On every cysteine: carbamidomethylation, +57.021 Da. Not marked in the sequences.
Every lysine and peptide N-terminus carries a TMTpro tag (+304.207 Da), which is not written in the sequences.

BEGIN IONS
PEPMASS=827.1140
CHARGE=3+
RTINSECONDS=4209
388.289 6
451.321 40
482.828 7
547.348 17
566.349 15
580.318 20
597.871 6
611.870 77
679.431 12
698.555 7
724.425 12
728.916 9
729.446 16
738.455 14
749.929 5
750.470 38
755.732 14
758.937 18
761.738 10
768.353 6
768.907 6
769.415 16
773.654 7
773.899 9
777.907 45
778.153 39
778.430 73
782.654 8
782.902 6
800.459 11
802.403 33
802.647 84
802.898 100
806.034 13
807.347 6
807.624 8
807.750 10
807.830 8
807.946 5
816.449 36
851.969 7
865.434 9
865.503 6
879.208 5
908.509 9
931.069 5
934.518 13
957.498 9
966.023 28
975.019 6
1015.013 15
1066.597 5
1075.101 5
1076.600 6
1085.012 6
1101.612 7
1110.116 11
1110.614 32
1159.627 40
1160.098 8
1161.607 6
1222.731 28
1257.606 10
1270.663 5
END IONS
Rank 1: NIKEEPQS(+79.97)DALDK [very strong, 99%]
Calculated mass: 2478.3189 Da
Explained intensity: 40%
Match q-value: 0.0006
Protein match: CSC1-like protein, putative (PF3D7_1250200, Q8I4T2)
Position in protein: 434-446
Measured neutral mass: 2478.320 Da
Order not fixed by the main ion series: N1-K3, P6-Q7
Fragment annotation: 451.321 y1 | 482.828 b3++ | 547.348 b4++ | 566.349 y2 | 580.318 y8-H3PO4++ | 611.870 b5++ | 679.431 y3 | 724.425 b7++ | 750.470 y4 | 758.937 b8-H3PO4++ | 816.449 b9-H3PO4++ | 851.969 b10-H3PO4++ | 865.434 b9++ | 865.503 y5 | 908.509 b11-H3PO4++ | 934.518 y6-H3PO4 | 957.498 b11++ | 966.023 b12-H3PO4++ | 1015.013 b12++ | 1159.627 y8-H3PO4 | 1222.731 b5 | 1257.606 y8

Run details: Biological source: Plasmodium falciparum 3D7. Experimental condition: strain: 3D7; material: schizonts; treatment: compound 2 for 2 h then washout for 15 min; extract: phosphopeptides (SMOAC TiO2 and Fe-NTA), high pH reversed-phase fraction; tmt mix: PKG-GFP control, pkg T695A and pkg T695E lines (rapamycin treated), 3 biological x 2 technical replicates; fraction: 4. Protease used: trypsin. Note that the data were acquired on Orbitrap Eclipse with CID fragmentation.